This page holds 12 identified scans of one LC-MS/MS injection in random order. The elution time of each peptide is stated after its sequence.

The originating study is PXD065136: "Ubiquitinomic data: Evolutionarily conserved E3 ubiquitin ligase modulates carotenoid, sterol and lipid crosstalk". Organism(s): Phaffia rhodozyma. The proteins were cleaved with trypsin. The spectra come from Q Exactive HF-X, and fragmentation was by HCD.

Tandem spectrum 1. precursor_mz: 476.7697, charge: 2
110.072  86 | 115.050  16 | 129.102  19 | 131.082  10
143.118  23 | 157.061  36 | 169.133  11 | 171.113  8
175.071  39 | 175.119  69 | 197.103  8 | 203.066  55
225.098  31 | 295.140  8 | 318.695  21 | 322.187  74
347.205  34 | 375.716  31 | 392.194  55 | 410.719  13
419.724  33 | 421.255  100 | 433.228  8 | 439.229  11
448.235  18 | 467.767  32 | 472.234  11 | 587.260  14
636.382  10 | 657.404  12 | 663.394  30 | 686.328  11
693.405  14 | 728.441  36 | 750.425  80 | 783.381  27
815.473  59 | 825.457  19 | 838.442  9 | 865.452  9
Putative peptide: HSAAVNVVR, near certain
Identified fragments:
110.07: immonium H
175.12: y(1)
197.10: a(2)
225.10: b(2)
448.24: b(5)-H2O
467.77: precursor-H2O^2
657.40: y(6)
728.44: y(7)
815.47: y(8)
Elution time: 12.8 minutes

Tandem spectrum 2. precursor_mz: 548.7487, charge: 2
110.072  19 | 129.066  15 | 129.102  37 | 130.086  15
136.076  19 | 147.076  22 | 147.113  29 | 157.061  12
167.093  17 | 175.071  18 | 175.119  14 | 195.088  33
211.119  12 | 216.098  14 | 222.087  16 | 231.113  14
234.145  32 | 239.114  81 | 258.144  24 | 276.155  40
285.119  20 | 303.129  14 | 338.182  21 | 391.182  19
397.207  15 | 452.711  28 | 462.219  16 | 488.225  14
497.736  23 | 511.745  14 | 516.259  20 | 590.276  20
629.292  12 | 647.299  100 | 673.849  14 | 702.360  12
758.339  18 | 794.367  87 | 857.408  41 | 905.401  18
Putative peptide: SSQFGGAADEK, near certain
Identified fragments:
129.07: internal GA
129.10: y(1)-H2O
130.09: y(1)-NH3
147.08: a(2)
147.11: y(1)
157.06: b(2)-H2O
175.07: b(2)
216.10: internal SQ
258.14: y(2)-H2O
276.16: y(2)
285.12: b(3)-H2O
303.13: b(3)
391.18: y(3)
452.71: y(9)-H2O^2
462.22: y(4)
590.28: y(6)
629.29: y(7)-H2O
647.30: y(7)
794.37: y(8)
905.40: y(9)-NH3
Another precursor seems to contribute: THVETMYSK, charge 2, m/z 548.26; its peaks: y(2) 234.15, b(2) 239.11, b(3) 338.18, y(3) 397.21, y(6) 758.34, y(7) 857.41
Elution time: 16.8 minutes

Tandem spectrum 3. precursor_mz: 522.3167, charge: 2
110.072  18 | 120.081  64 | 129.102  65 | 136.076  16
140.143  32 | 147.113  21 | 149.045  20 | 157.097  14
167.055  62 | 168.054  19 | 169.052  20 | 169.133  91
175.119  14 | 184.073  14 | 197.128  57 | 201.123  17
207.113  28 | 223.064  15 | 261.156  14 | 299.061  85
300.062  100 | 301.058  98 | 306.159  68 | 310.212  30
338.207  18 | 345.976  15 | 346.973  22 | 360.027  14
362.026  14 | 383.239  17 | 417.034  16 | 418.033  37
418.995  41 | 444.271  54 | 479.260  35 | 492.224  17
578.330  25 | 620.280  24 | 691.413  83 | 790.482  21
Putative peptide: GVPVLVFANK, near certain
Identified fragments:
120.08: immonium F
129.10: a(2)
147.11: y(1)
157.10: b(2)
261.16: y(2)
310.21: internal PVL
444.27: y(8)^2
479.26: y(4)
578.33: y(5)
691.41: y(6)
790.48: y(7)
Elution time: 77.6 minutes

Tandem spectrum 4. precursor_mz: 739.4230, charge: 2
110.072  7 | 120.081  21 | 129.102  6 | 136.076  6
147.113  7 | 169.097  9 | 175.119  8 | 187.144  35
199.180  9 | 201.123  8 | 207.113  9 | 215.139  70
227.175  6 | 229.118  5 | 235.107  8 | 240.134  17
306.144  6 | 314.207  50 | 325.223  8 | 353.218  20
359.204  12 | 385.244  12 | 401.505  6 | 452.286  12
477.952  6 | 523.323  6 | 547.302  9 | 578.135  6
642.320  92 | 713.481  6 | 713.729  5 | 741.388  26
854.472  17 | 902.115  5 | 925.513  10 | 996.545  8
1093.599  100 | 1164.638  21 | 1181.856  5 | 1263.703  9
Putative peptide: TLVAPAALVPGEPSR, near certain
Identified fragments:
169.10: internal AP
175.12: y(1)
187.14: a(2)
215.14: b(2)
240.13: internal APA
314.21: b(3)
353.22: internal PAAL
359.20: y(3)
385.24: b(4)
452.29: internal PAALV
547.30: y(11)^2
642.32: y(6)
741.39: y(7)
854.47: y(8)
925.51: y(9)
996.55: y(10)
1093.60: y(11)
1164.64: y(12)
1263.70: y(13)
Elution time: 74.9 minutes

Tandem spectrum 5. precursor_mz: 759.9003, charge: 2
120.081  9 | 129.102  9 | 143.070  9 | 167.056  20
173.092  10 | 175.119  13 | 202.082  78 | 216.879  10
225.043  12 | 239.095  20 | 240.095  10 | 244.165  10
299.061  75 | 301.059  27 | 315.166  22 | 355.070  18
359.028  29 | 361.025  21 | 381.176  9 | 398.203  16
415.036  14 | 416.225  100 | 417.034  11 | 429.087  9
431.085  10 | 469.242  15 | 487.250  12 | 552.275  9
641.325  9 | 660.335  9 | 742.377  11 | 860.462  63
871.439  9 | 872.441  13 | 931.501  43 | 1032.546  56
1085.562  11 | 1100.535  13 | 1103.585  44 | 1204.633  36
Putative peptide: SNLTATATPFVPSGR, near certain
Identified fragments:
120.08: immonium F
173.09: internal TA
175.12: y(1)
202.08: b(2)
315.17: b(3)
398.20: b(4)-H2O
416.23: y(4)
469.24: b(5)-H2O
487.25: b(5)
641.33: b(7)-H2O
742.38: b(8)-H2O
860.46: y(8)
931.50: y(9)
1032.55: y(10)
1085.56: b(11)-H2O
1204.63: y(12)
Elution time: 65.4 minutes

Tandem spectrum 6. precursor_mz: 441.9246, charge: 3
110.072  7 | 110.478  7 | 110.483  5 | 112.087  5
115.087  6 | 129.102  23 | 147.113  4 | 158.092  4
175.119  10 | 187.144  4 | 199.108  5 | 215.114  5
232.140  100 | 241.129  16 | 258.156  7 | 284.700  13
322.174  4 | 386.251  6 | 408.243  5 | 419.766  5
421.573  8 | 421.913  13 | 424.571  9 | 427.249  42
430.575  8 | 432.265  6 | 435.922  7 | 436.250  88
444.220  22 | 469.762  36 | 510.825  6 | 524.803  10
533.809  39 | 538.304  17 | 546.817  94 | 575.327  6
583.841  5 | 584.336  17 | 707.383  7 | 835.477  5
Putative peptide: TRKPIQRPDGR, near certain
Identified fragments:
112.09: immonium R-NH3
158.09: y(1)-NH3
175.12: y(1)
215.11: y(2)-NH3
232.14: y(2)
241.13: b(2)-NH3
258.16: b(2)
386.25: b(3)
408.24: y(10)^3
432.27: b(7)-NH3^2
435.92: precursor-H2O^3
436.25: precursor-NH3^3
444.22: y(4)
469.76: y(8)^2
524.80: y(9)-H2O^2
533.81: y(9)^2
538.30: b(9)-NH3^2
546.82: b(9)^2
575.33: b(10)^2
707.38: internal PIQRPD
Elution time: 7.1 minutes

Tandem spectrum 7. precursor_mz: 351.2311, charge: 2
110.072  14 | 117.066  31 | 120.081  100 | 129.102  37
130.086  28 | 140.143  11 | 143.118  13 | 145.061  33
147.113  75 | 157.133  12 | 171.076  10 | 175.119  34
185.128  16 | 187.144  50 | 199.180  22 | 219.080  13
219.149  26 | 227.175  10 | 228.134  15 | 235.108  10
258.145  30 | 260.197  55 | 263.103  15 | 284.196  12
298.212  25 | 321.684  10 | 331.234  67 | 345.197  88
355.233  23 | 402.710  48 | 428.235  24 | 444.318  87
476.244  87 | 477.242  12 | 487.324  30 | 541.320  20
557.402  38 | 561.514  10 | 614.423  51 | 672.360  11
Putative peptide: SGLIAIK, near certain
Identified fragments:
117.07: a(2)
129.10: y(1)-H2O
130.09: y(1)-NH3
145.06: b(2)
147.11: y(1)
258.15: b(3)
260.20: y(2)
284.20: internal GLI
298.21: internal LIA
331.23: y(3)
355.23: internal GLIA
444.32: y(4)
557.40: y(5)
614.42: y(6)
Elution time: 42.5 minutes

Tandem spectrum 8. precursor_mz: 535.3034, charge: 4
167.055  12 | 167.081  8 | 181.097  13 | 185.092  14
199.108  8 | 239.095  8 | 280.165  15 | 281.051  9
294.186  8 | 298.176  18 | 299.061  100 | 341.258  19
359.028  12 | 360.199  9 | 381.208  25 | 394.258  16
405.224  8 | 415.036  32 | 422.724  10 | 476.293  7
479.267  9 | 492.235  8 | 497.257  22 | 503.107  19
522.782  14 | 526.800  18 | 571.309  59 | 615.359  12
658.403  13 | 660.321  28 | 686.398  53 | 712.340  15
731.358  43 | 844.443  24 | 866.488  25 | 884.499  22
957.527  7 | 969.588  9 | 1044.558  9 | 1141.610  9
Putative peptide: TFRPLAPTIPSLLAYHNAR, near certain
Identified fragments:
167.08: internal PS-H2O
181.10: internal PT-H2O
185.09: internal PS
199.11: internal PT
280.17: internal IPS-H2O
298.18: internal IPS
360.20: y(3)
381.21: y(10)^3
405.22: b(3)
422.72: y(7)^2
479.27: y(8)^2
497.26: y(4)
522.78: y(9)^2
571.31: y(10)^2
615.36: b(5)
658.40: a(6)
660.32: y(5)
686.40: b(6)
731.36: y(6)
844.44: y(7)
866.49: b(8)-H2O
884.50: b(8)
957.53: y(8)
1044.56: y(9)
1141.61: y(10)
Elution time: 83.9 minutes

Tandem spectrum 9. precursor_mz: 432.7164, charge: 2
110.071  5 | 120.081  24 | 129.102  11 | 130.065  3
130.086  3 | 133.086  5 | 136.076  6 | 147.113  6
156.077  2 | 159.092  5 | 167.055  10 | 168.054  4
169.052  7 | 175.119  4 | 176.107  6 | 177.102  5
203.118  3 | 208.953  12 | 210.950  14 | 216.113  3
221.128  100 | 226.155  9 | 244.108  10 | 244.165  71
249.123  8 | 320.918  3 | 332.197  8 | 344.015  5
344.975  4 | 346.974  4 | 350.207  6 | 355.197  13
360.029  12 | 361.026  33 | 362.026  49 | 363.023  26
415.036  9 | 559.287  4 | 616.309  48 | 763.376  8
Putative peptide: TFGWEPK, near certain
Identified fragments:
120.08: immonium F
129.10: y(1)-H2O
130.09: y(1)-NH3
147.11: y(1)
159.09: immonium W
216.11: internal GW-CO
221.13: a(2)
226.16: y(2)-H2O
244.11: internal GW
244.17: y(2)
249.12: b(2)
355.20: y(3)-H2O
559.29: y(4)
616.31: y(5)
763.38: y(6)
Elution time: 55.5 minutes

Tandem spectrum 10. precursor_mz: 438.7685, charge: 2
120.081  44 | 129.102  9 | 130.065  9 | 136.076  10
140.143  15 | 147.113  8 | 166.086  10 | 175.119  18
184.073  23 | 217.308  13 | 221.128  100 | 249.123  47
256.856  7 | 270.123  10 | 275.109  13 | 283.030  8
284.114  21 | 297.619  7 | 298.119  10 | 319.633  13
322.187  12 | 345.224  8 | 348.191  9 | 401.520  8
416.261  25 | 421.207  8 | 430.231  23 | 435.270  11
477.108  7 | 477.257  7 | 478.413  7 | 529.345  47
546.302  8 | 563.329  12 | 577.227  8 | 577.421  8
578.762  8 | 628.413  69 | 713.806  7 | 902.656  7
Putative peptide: TFVLIQR, very likely
Identified fragments:
120.08: immonium F
175.12: y(1)
221.13: a(2)
249.12: b(2)
348.19: b(3)
416.26: y(3)
529.35: y(4)
628.41: y(5)
Elution time: 72.7 minutes

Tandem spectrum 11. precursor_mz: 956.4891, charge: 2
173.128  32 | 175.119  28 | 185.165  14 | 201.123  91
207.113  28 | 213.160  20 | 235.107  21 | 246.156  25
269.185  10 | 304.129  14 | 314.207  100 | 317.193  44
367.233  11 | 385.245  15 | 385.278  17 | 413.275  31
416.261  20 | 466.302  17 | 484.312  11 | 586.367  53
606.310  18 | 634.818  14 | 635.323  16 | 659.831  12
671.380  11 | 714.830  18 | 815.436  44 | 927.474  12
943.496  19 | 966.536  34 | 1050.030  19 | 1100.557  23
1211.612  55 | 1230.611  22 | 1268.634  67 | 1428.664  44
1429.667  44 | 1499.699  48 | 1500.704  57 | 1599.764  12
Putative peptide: TVLVAC(+57.02)GPGNQGGDGLVAAR, near certain
Identified fragments:
173.13: a(2)
175.12: y(1)
185.17: internal VL-CO
201.12: b(2)
213.16: internal VL
246.16: y(2)
314.21: b(3)
317.19: y(3)
385.28: a(4)
413.28: b(4)
416.26: y(4)
466.30: b(5)-H2O
484.31: b(5)
586.37: y(6)
606.31: y(13)^2
634.82: y(14)^2
635.32: y(14)^2 isotope
714.83: y(15)^2
815.44: y(9)
943.50: y(10)
1211.61: y(13)
1268.63: y(14)
1428.66: y(15)
1429.67: y(15) isotope
1499.70: y(16)
1500.70: y(16) isotope
Elution time: 62.9 minutes

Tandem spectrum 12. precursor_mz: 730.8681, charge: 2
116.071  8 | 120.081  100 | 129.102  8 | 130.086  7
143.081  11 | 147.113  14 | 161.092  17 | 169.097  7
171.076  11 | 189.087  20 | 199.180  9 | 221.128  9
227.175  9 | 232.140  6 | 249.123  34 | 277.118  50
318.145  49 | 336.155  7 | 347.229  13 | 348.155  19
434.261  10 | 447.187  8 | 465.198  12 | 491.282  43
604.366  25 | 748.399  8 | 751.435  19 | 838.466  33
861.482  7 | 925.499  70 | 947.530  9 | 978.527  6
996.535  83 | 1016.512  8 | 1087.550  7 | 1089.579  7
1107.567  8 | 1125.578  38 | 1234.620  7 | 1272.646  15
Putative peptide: STFEASSFIGSSLK, near certain
Identified fragments:
120.08: immonium F
129.10: y(1)-H2O
130.09: y(1)-NH3
147.11: y(1)
161.09: a(2)
171.08: b(2)-H2O
189.09: b(2)
221.13: internal TF-CO
249.12: internal TF
277.12: internal FE
318.15: b(3)-H2O
336.16: b(3)
347.23: y(3)
348.16: internal FEA
434.26: y(4)
447.19: b(4)-H2O
465.20: b(4)
491.28: y(5)
604.37: y(6)
751.44: y(7)
838.47: y(8)
925.50: y(9)
978.53: y(10)-H2O
996.54: y(10)
1107.57: y(11)-H2O
1125.58: y(11)
1272.65: y(12)
Elution time: 82.9 minutes